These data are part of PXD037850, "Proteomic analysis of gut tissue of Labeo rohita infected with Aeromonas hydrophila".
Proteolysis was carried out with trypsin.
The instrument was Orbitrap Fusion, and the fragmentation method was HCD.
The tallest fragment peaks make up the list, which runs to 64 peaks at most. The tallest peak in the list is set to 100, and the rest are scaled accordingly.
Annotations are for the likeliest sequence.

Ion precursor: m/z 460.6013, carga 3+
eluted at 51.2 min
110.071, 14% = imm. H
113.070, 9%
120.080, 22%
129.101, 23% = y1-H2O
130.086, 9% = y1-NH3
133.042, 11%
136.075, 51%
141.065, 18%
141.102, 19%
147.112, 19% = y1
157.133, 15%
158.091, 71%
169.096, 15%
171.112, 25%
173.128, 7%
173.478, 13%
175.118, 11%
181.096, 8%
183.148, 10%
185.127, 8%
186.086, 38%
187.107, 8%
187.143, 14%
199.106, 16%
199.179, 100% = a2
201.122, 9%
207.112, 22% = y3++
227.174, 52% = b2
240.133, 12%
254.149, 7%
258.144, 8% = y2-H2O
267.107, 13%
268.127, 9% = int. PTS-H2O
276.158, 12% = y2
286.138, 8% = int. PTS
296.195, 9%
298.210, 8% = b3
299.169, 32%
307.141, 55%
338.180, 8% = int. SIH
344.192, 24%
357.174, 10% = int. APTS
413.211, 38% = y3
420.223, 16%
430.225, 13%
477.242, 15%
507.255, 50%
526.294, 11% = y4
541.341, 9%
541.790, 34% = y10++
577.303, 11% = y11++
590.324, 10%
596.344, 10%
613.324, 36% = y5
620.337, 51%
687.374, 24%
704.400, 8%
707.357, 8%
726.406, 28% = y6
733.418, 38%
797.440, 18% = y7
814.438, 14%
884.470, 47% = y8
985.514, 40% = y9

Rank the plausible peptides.
1. LLAPTSALSIHEK: 99%
Probable second peptide in the scan: NALLSLC(cam)K [z=2] - b2 186.086, b3 299.169, y2 307.141, y3 420.223, y4 507.255, y5 620.337, y6 733.418